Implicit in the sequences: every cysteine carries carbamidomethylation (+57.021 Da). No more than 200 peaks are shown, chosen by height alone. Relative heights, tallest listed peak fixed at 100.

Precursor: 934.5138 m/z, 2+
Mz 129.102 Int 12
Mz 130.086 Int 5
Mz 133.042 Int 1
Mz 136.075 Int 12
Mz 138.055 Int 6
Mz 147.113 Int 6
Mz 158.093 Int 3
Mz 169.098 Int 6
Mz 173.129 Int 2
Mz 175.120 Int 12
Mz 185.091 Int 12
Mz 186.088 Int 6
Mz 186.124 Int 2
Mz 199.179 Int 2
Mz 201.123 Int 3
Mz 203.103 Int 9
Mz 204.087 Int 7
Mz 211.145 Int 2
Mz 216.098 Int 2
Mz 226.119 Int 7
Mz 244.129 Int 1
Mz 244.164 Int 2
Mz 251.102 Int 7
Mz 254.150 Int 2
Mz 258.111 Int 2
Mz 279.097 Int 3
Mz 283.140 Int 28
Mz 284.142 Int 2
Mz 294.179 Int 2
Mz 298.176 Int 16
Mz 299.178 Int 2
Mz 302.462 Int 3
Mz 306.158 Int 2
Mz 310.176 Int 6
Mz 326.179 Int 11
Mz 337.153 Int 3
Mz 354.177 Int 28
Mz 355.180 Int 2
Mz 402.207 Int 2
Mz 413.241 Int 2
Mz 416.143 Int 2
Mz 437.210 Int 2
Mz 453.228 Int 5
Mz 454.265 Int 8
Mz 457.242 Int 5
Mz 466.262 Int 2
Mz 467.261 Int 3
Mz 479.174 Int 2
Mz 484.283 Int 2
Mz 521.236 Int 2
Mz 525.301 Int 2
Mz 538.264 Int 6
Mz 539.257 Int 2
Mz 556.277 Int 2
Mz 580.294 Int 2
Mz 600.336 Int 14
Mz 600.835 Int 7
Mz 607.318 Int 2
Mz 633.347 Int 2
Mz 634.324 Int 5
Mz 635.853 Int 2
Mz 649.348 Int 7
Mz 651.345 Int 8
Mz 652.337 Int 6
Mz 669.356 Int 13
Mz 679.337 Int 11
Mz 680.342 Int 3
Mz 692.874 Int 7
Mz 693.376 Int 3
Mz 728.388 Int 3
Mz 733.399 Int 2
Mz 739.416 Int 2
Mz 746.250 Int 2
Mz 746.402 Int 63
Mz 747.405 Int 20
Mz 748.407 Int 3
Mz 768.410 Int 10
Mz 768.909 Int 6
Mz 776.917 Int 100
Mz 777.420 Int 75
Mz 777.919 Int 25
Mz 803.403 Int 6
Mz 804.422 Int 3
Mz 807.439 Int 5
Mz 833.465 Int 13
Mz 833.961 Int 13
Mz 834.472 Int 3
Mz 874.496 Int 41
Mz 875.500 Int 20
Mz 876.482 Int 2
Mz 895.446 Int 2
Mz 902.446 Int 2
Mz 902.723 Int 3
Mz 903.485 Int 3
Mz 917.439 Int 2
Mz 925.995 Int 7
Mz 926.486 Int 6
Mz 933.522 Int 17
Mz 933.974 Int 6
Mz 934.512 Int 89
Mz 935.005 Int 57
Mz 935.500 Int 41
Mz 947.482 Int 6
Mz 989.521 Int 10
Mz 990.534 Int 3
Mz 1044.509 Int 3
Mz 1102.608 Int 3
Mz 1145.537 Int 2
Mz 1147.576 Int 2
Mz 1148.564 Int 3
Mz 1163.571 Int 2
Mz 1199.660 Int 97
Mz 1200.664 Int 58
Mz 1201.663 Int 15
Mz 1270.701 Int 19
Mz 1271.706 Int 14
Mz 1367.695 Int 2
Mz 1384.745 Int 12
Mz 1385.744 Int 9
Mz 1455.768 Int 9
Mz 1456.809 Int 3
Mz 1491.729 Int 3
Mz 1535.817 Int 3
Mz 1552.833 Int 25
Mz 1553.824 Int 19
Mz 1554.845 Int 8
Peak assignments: y1 +R at 175.120; y2 +M at 306.158; y3 +F at 453.228; y5 +PV at 649.348; y6 +P at 746.402; y7 +K at 874.496; y8 +D at 989.521; y9 +I at 1102.608; y10 +P at 1199.660; y10++ at 600.336; y11 +A at 1270.701; y11++ at 635.853; y12 +N at 1384.745; y12++ at 692.874; y13 +A at 1455.768; y13++ at 728.388; y14 +P at 1552.833; y14++ at 776.917; y15++ +L at 833.465; b2 +TT at 203.103; b4 +LP at 413.241; b5 +A at 484.283; b7 +NA at 669.356; y1-NH3 at 158.093; y14-NH3 at 1535.817; y14-NH3++ at 768.410; b2-H2O at 185.091; b3-H2O at 298.176; b5-H2O at 466.262; b7-H2O at 651.345; b7-NH3 at 652.337; prec-NH3++ at 925.995; prec++ at 934.512; int PA at 169.098; int AN at 186.088; int LP at 211.145; int DK at 244.129; int PAN at 283.140; int PPV at 294.179; int PANA at 354.177; int PIDK at 454.265; int PAN isotope at 284.142; b3-H2O isotope at 299.178; int PANA isotope at 355.180; y10++ isotope at 600.835; y12++ isotope at 693.376; y6 isotope at 747.405; y6 2nd isotope at 748.407; y14-NH3++ isotope at 768.909; y14++ isotope at 777.420; y14++ 2nd isotope at 777.919; y15++ isotope at 833.961; y7 isotope at 875.500; y10 isotope at 1200.664; y10 2nd isotope at 1201.663; y11 isotope at 1271.706; y12 isotope at 1385.744; y14 isotope at 1553.824
Peptide call: TTLPANAPIDKPPVFMR [fairly confident]
Mods: none
Elemental formula: C85H138N22O23S
Theoretical neutral mass: 1867.0026 Da
Stretches of unproven order: P13-V14

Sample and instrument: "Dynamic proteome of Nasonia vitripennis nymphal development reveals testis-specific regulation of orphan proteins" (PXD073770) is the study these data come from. Origin (species): Nasonia vitripennis. The peptides result from digestion with trypsin. Acquired on Q Exactive HF.